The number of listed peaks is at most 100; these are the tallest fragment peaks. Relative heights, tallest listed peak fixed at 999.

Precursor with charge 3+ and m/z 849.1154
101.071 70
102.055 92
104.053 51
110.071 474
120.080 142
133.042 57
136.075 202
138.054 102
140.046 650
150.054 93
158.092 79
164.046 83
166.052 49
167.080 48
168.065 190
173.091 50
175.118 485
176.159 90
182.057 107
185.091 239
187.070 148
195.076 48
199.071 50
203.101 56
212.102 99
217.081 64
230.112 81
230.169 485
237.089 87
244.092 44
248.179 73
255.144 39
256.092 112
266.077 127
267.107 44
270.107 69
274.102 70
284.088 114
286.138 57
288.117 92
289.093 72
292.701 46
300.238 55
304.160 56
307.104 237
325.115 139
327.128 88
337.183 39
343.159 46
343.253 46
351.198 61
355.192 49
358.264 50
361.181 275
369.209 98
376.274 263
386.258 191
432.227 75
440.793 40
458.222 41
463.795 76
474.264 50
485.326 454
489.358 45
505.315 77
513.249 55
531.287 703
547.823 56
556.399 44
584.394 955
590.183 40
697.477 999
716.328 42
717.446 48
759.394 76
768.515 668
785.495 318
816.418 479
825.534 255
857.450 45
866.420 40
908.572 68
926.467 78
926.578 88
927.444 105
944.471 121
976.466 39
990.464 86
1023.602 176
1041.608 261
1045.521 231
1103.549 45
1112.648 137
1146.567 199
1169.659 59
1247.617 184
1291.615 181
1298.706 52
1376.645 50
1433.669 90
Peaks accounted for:
y1 +R	175.12
y2 +E	304.16
y3 +G	361.18
y4 +L	474.26
y5 +G	531.29
y7 +LD	759.39
y8 +G	816.42
y9 +Q	944.47
y10 +T	1045.52
y11 +T	1146.57
y12 +T	1247.62
y13 +E	1376.65
y14 +G	1433.67
b2 +[TMT6plex]-GV	386.26
b3 +V	485.33
b4 +V	584.39
b5 +L	697.48
b6 +A	768.52
b7 +G	825.53
b8 +T	926.58
b9 +D	1041.61
b10 +A	1112.65
b11 +G	1169.66
b12 +E	1298.71
y1-17	158.09
y9-18	926.47
y9-17	927.44
b8-18	908.57
b9-18	1023.60
a2	358.26
a4	556.40
internal TT-18	185.09
internal DA	187.07
internal TD-18	199.07
internal TT	203.10
internal TQ-18	212.10
internal TD	217.08
internal TQ	230.11
internal DAG	244.09
internal GTD-18	256.09
internal TDA-18	270.11
internal GTD	274.10
internal GLD	286.14
internal TDA	288.12
internal GLDG	343.16
Imm-Q	101.07
Imm-E	102.06
tag ion	230.17
Peptide matches:
#1 [TMT6plex]-GVVVLAGTDAGETTTQGLDGLGER, 99%
Modifications: a TMT 6/10/11-plex tag on the N-terminus | Monoisotopic mass: 2544.3234 Da | Intensity explained: 64% | Backbone bonds with an ion: 21 of 23 | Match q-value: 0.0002 | Taxon: Nematostella vectensis | Order taken from the database: G1-V2, L18-D19

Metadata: Material from Nematostella vectensis was analysed. The proteins underwent trypsin digestion. Recorded on Q Exactive.